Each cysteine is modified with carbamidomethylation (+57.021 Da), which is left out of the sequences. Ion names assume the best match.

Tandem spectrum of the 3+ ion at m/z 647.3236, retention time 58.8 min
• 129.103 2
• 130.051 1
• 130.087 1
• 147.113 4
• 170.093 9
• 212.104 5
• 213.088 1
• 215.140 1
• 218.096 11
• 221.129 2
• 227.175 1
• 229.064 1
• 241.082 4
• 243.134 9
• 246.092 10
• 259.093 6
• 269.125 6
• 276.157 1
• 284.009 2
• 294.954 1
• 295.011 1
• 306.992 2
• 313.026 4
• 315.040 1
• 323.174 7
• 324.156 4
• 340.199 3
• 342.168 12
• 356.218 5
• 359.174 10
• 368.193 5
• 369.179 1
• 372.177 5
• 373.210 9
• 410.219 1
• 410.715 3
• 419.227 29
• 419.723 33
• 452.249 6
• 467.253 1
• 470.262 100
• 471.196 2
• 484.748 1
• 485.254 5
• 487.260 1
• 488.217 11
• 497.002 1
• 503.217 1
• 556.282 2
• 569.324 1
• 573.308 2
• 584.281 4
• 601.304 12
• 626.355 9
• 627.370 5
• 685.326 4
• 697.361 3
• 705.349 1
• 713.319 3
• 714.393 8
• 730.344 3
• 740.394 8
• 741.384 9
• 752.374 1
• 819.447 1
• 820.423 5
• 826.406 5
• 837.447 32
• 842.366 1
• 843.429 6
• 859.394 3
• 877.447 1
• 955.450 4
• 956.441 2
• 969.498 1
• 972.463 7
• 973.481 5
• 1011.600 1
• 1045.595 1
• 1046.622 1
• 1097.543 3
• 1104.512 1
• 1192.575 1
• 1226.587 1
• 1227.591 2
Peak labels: y(1) +K 147.113, y(2) +E 276.157, y(3) +P 373.210, y(4) +P 470.262, y(5) +V 569.324, y(6) +G 626.355, y(7) +N 740.394, y(8) +P 837.447, y(8)++ 419.227, y(9)++ +M 484.748, y(10) +E 1097.543, y(11) +E 1226.587, b(2) +NM 246.092, b(3) +L 359.174, b(4) +E 488.217, b(5) +L 601.304, b(6) +L 714.393, b(7) +E 843.429, b(8) +E 972.463, y(1)-H2O 129.103, y(1)-NH3 130.087, y(4)-H2O 452.249, y(8)-H2O 819.447, y(8)-NH3 820.423, y(8)-H2O++ 410.219, y(8)-NH3++ 410.715, b(2)-NH3 229.064, b(4)-NH3 471.196, b(5)-NH3 584.281, b(6)-NH3 697.361, b(7)-NH3 826.406, b(8)-NH3 955.450, a(2) 218.096, a(5) 573.308, int. PN 212.104, int. LE-CO 215.140, int. LL 227.175, int. EE-H2O 241.082, int. LE 243.134, int. EE 259.093, int. PNG 269.125, int. PPE 324.156, int. LEL 356.218, int. PNGV 368.193, int. LEE 372.177, int. MLEL 487.260, int. LEEM 503.217
Plausible peptides:
- NMLELLEEMPNGVPPEK - 99%
Elemental formula: C84H138N20O28S2
Matched intensity: 73%
Backbone bonds with an ion: 15 of 16
Protein's organism: Homo sapiens
Measured neutral mass: 1938.949 Da

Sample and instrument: Species sampled: Homo sapiens. The peptides come from proteins digested with trypsin. Ion dissociation was performed by HCD.